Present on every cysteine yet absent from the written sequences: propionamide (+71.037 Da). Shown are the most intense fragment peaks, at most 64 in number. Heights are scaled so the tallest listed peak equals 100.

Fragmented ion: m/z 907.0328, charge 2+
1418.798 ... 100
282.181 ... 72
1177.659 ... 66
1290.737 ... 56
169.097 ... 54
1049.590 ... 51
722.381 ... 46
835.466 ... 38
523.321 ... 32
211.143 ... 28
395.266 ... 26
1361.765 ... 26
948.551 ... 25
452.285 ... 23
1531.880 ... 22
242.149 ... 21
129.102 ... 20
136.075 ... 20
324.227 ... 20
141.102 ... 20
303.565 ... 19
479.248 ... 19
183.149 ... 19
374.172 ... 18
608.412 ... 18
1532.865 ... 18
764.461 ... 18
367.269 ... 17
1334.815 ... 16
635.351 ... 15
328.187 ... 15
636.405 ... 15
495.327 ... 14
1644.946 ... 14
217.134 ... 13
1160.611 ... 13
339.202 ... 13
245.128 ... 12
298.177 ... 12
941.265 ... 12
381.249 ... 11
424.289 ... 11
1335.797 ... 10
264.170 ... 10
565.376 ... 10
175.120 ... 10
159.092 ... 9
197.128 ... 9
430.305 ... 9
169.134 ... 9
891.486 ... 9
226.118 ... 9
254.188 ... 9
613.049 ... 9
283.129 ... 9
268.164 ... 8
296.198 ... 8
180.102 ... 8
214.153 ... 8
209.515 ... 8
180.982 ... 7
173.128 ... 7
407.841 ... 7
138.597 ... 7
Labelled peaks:
y2	283.129
y4	479.248
y5	635.351
y6	722.381
y7	835.466
y8	948.551
y9	1049.590
y10	1177.659
y11	1290.737
y12	1361.765
y13	1418.798
y14	1531.880
y15	1644.946
b2	169.097
b3	282.181
b4	395.266
b5	452.285
b6	523.321
b7	636.405
b8	764.461
b13	1334.815
y10-NH3	1160.611
b3-H2O	264.170
a2	141.102
a3	254.188
a4	367.269
a5	424.289
a6	495.327
a7	608.412
internal PV-CO	169.134
internal PL-CO	183.149
internal PV	197.128
internal PL	211.143
internal LQ-CO	214.153
internal LQ	242.149
internal PVT	298.177
internal PLL	324.227
internal PLLG	381.249
Y immonium	136.075
Peptide call: APLLGALQTLLSRPVTY
Confidence: 99%
Calculated monoisotopic mass: 1812.0509 Da
Mass error: +0.1 ppm
Intensity explained: 79%
Protein match: BCL2 like 13 (BCL2L13, A0AAA9SC71)
Protein positions: 117-133
Taxon: Bos taurus
Cleavage: one end was not made by the enzyme
Order taken from the database: A1-P2, P14-V15, T16-Y17

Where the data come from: The sample originates from Bos taurus. Conditions of this sample: strain: German Holstein; material: kidney cortex and medulla; medium: total mixed ration, 15% crude protein. The enzyme used for digestion was trypsin. Analysis was carried out on Q Exactive HF.